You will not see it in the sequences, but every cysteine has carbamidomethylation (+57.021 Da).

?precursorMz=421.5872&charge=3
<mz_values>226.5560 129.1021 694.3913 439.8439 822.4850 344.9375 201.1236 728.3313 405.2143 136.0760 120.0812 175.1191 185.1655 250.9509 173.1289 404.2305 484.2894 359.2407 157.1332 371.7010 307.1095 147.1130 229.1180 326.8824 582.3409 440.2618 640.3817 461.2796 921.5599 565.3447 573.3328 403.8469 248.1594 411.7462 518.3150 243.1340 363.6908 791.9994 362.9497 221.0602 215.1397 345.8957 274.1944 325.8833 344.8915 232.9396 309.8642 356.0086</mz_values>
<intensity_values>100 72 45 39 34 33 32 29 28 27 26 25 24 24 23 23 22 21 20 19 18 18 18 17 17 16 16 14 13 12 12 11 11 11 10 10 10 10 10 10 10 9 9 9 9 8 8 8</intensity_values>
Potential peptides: {"VELVKEYVRK": "99%"}
Elemental formula: C58H99N15O16 | Precursor error: +0.3 ppm | Cleavages seen: 7 of 9 | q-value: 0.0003 | Protein match: ATP citrate synthase (FOMPIDRAFT_1136654, S8F2S2) | Position in protein: 640-649
Peaks accounted for:
| m/z | ion |
|---|---|
| 147.11 | y1 |
| 565.34 | y4 |
| 694.39 | y5 |
| 822.49 | y6 |
| 411.75 | y6++ |
| 921.56 | y7 |
| 461.28 | y7++ |
| 582.34 | y9++ |
| 229.12 | b2 |
| 129.10 | y1-H2O |
| 573.33 | y9-H2O++ |
| 201.12 | a2 |
| 136.08 | imm(Y) |

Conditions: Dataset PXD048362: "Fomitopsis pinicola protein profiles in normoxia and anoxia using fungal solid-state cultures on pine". Organism of origin: Fomitopsis pinicola. Peptides were produced with trypsin as the protease. Source instrument: Orbitrap Exploris 480.